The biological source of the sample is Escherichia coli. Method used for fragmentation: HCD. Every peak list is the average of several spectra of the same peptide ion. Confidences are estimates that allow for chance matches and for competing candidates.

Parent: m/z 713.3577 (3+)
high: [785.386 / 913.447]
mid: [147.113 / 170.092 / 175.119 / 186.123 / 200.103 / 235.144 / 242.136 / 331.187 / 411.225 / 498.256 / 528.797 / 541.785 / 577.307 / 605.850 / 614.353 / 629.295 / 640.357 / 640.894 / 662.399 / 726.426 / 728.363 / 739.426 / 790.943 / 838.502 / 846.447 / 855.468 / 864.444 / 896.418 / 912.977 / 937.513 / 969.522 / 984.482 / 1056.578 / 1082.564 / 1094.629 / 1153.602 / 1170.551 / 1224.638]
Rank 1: KHNLFVVEDAAQ[Deamidated]GVMSTYK
Posterior probability: 0.90
Other contenders: KHN[Deamidated]LFVVEDAAQGVMSTYK (0.10)
Modifications: deamidation on Q12; Elemental formula: C95H148N24O30S; Matched intensity: 41%
Ions assigned for the first candidate:
y1: 147.113
y3: 411.225
y4: 498.256
y5: 629.295
y6: 728.363
y7: 785.386
b5: 640.357
b6: 739.426
b7: 838.502
b9: 1082.564
b9 2+: 541.785
b10: 1153.602
b10 2+: 577.307
b11: 1224.638
y8-H2O: 896.418